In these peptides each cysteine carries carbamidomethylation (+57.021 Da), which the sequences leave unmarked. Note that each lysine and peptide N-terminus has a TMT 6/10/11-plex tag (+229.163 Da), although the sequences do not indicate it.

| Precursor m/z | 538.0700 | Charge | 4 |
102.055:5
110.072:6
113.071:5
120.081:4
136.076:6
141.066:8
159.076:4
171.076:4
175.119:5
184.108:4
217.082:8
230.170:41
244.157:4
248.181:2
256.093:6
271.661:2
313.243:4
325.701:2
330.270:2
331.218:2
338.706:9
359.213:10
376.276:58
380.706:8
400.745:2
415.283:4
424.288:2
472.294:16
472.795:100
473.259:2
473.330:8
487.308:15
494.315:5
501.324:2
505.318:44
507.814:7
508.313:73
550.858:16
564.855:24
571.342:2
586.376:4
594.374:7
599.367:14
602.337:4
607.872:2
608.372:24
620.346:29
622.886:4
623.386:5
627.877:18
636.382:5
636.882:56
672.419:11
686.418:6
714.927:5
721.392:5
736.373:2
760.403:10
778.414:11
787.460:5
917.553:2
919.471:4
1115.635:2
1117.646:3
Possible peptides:
1) EIKDAISGVGTDEK (0.90)
Modifications: only the fixed ones
Calculated monoisotopic mass: 2148.2246 Da
Explained intensity: 79%
Bonds covered: 13 of 13
Measured neutral mass: 2148.251 Da
Residues the ladder does not order: none
Explained peaks: imm(E) 102.06, internal GT-H2O 141.07, internal GT 159.08, internal TD 217.08, tag ion 230.17, y2-H2O^2+ 244.16, a1 331.22, b1 359.21, y1 376.28, y5-H2O^2+ 380.71, b3^2+ 415.28, b2 472.29, b4^2+ 472.80, y2-H2O 487.31, y2 505.32, b5^2+ 508.31, b6^2+ 564.86, internal IKD 586.38, b7-H2O^2+ 599.37, y3-H2O 602.34, b7^2+ 608.37, y3 620.35, b8-H2O^2+ 627.88, b8^2+ 636.88, b9^2+ 686.42, b10^2+ 714.93, y4 721.39, y5-H2O 760.40, y5 778.41

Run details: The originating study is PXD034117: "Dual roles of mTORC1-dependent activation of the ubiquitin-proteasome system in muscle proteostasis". The origin of the sample is Mus musculus. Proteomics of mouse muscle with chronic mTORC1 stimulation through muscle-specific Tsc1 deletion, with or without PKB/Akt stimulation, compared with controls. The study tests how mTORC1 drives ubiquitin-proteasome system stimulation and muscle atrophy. Experimental condition: material: skeletal muscle. Cleavage enzyme: trypsin. The instrument was Q Exactive HF.